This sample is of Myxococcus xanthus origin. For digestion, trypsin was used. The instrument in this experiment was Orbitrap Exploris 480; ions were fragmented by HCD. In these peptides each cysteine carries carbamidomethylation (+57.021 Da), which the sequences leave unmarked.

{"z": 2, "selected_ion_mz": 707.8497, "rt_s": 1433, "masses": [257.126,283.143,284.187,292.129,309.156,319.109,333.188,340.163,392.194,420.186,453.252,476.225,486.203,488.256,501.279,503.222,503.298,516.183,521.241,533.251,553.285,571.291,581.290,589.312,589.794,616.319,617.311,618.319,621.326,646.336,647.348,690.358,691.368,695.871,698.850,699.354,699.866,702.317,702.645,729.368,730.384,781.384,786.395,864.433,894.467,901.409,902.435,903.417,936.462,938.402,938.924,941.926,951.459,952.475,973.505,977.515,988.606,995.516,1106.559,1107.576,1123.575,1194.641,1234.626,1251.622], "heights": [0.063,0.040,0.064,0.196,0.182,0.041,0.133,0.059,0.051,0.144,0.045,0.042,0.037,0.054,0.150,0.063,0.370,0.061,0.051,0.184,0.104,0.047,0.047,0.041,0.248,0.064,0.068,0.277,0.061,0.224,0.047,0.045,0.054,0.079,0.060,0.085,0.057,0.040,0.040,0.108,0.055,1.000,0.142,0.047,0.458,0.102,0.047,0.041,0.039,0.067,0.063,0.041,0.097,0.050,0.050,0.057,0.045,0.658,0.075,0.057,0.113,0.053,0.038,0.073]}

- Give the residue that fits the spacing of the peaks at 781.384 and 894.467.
  The residue mass of leucine or isoleucine (L/I) is 113.084, which matches the gap of 113.083.

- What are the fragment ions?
  333.188 y3+, 503.298 y5+, 618.319 y6+, 781.384 y7+, 894.467 y8+, 995.516 y9+, 1123.575 y10+, 1251.622 y12+, 292.129 b3+, 420.186 b4+, 521.241 b5+, 977.515 y9-H2O+, 1106.559 y10-NH3+, 553.285 y10-H2O++, 617.311 y12-H2O++, 503.222 b5-H2O+, 392.194 a4+, 698.850 p-H2O++, 257.126 GAQ internal, 699.354 p-H2O++ iso1

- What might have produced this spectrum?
  YGAQTIYDGLTGR 0.99

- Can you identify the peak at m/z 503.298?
  It is y5+ at m/z 503.298: the last 5 residues (GLTGR), charge 1+.

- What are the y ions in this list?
  y3, y5, y6, y7, y8, y9, y10 and y12.

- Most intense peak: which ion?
  That peak, m/z 781.384, is y7+: the last 7 residues (YDGLTGR), charge 1+.

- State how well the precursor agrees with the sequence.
  Error in ppm: -2.8 (calculated m/z 707.8517).